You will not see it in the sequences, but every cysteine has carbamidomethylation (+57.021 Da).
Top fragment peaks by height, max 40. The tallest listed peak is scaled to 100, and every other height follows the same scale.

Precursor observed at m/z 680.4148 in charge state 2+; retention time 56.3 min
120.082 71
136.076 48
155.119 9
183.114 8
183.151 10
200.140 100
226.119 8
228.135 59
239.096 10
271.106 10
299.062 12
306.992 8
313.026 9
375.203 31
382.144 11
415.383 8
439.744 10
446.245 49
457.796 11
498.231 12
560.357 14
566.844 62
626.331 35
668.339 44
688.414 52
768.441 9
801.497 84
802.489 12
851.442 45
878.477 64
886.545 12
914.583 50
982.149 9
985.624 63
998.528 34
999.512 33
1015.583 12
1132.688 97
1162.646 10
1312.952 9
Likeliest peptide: NIFAILQSVKAR
Match confidence: confident
Close rivals: n/a
Elemental formula: C62H106N18O16
Theoretical neutral mass: 1358.8034 Da
Bonds covered: 6 of 11
Source protein: Parafibromin (CDC73, Q6P1J9)
Residues: 248-259
Neutral mass: 1358.815 Da
Marked peaks: 120.082: F immonium, 200.140: a(2), 228.135: b(2), 375.203: b(3), 446.245: b(4), 457.796: y(8)++, 560.357: y(5), 566.844: y(10)++, 688.414: y(6), 801.497: y(7), 914.583: y(8), 985.624: y(9), 1132.688: y(10)

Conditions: The sample was prepared from Homo sapiens. The protease here was trypsin. Precursors were fragmented using HCD.